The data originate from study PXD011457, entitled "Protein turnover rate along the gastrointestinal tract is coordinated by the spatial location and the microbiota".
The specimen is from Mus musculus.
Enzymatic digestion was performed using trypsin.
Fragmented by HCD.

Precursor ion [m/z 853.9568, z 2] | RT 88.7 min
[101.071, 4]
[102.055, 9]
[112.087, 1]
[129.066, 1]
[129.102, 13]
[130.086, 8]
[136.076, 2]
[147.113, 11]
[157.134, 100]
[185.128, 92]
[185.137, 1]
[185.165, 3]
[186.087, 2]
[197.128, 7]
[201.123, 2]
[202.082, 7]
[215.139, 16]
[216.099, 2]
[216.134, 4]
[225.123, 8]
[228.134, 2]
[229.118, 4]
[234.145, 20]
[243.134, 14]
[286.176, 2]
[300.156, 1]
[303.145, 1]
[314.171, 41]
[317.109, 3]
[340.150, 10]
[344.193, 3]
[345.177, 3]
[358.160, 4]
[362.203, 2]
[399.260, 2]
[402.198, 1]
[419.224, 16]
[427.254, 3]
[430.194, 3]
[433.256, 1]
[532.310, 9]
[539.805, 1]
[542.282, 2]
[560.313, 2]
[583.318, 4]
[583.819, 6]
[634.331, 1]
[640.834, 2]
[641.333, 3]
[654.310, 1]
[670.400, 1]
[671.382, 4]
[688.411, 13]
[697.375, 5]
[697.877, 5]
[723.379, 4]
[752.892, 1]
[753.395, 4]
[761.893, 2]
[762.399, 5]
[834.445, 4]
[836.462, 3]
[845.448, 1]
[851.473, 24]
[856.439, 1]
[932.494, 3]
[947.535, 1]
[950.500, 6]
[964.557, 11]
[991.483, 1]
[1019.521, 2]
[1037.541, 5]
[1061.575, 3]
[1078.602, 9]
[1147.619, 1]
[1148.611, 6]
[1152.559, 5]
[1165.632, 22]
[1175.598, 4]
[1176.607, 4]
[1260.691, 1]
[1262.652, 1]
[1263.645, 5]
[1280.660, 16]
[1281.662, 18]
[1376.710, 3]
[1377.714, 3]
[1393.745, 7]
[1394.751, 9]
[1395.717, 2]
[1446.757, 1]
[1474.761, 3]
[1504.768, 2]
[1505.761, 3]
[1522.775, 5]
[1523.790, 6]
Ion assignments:
147.113 → y1 +K
234.145 → y2 +S
362.203 → y3 +Q
419.224 → y4 +G
532.310 → y5 +I
688.411 → y6 +R
851.473 → y7 +Y
964.557 → y8 +L
1078.602 → y9 +N
539.805 → y9++
1165.632 → y10 +S
583.318 → y10++
1280.660 → y11 +D
640.834 → y11++
1393.745 → y12 +L
697.375 → y12++
1522.775 → y13 +E
761.893 → y13++
185.128 → b2 +AL
314.171 → b3 +E
427.254 → b4 +L
542.282 → b5 +D
856.439 → b8 +SNL
1175.598 → b10 +YR
129.102 → y1-H2O
130.086 → y1-NH3
216.134 → y2-H2O
344.193 → y3-H2O
345.177 → y3-NH3
402.198 → y4-NH3
670.400 → y6-H2O
671.382 → y6-NH3
834.445 → y7-NH3
947.535 → y8-NH3
1061.575 → y9-NH3
1147.619 → y10-H2O
1148.611 → y10-NH3
1262.652 → y11-H2O
1376.710 → y12-NH3
1504.768 → y13-H2O
1505.761 → y13-NH3
752.892 → y13-H2O++
157.134 → a2
286.176 → a3
399.260 → a4
845.448 → precursor-NH3++
186.087 → int GQ
201.123 → int LD-CO
202.082 → int SN
215.139 → int LE-CO
216.099 → int QS
225.123 → int LE-H2O
228.134 → int NL
229.118 → int LD
243.134 → int LE
317.109 → int DSN
340.150 → int ELD-H2O
358.160 → int ELD
430.194 → int LDSN
433.256 → int LYR
101.071 → immonium Q
102.055 → immonium E
112.087 → immonium R-NH3
136.076 → immonium Y
641.333 → y11++ 13C
697.877 → y12++ 13C
1176.607 → b10 13C
1281.662 → y11 13C
1377.714 → y12-NH3 13C
1394.751 → y12 13C
1523.790 → y13 13C
Sequence: ALELDSNLYRIGQSK (almost certain)
Elemental formula: C74H123N21O25
Calculated mass: 1705.8999 Da
Precursor error: -0.5 ppm
Share of listed intensity explained: 89%
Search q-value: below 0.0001
From protein: Myosin-9 (Myh9, Q8VDD5)
Protein positions: 746-760
Organism: Mus musculus
Observed mass: 1705.899 Da